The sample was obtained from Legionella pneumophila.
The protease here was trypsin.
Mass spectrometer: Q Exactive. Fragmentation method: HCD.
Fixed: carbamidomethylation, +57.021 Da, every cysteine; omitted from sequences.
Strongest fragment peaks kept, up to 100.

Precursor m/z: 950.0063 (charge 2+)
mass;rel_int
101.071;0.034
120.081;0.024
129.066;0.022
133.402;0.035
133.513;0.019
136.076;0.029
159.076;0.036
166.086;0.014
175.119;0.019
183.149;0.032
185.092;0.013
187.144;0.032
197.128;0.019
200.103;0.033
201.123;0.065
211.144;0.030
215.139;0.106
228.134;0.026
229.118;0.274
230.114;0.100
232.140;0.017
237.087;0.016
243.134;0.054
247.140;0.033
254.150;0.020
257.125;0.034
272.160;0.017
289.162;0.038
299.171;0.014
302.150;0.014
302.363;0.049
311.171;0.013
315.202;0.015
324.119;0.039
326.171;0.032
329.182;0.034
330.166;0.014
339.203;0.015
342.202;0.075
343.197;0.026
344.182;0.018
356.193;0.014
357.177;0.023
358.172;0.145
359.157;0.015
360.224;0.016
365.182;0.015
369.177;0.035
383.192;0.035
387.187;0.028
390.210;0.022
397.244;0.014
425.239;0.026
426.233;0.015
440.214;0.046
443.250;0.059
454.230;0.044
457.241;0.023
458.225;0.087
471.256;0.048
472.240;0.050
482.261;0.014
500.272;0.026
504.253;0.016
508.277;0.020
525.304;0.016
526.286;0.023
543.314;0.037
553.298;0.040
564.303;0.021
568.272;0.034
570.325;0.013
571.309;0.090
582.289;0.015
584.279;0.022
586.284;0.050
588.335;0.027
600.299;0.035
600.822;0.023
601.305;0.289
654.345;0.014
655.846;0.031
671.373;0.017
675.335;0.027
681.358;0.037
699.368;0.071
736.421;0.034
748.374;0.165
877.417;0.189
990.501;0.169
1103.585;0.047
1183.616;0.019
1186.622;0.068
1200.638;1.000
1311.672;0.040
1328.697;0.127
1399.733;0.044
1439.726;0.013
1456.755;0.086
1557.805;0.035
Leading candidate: none found
Precursor neutral mass: 1897.998 Da